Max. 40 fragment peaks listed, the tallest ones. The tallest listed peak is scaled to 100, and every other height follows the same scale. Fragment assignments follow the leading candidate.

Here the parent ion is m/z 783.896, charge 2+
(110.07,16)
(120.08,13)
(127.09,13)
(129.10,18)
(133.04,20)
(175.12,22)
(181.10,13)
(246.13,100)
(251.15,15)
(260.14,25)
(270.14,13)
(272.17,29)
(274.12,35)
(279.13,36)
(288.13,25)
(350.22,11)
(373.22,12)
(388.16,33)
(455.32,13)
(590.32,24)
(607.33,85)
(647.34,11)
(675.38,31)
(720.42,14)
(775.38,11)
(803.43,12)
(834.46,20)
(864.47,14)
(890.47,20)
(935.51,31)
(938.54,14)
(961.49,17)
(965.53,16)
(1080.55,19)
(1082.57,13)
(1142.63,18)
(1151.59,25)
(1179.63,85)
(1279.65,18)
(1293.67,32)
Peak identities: 175.12 = y1 | 272.17 = y2 | 373.22 = y3 | 607.33 = y5 | 720.42 = y6 | 834.46 = y7 | 935.51 = y8 | 1082.57 = y9 | 1179.63 = y10 | 590.32 = y10++ | 1293.67 = y11 | 647.34 = y11++ | 274.12 = b2 | 388.16 = b3 | 133.04 = a1 | 246.13 = a2 | 775.38 = parent-NH3++ | 110.07 = imm(H) | 120.08 = imm(F)
Rank 1: C[+57.0215]INPFTNLPHTPR - very strong
Modified residues: carbamidomethylation on C1; Monoisotopic mass: 1565.7773 Da; Intensity explained: 61%; Bonds covered: 10 of 12; From protein: ATP-dependent RNA helicase DHX15 (DHX15, O43143); Protein's organism: Homo sapiens; Stretches of unproven order: C1-I2, P9-H10

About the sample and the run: The sample is from Homo sapiens. Conditions of this sample: strain: LoVo. MS/MS fragmentation: HCD.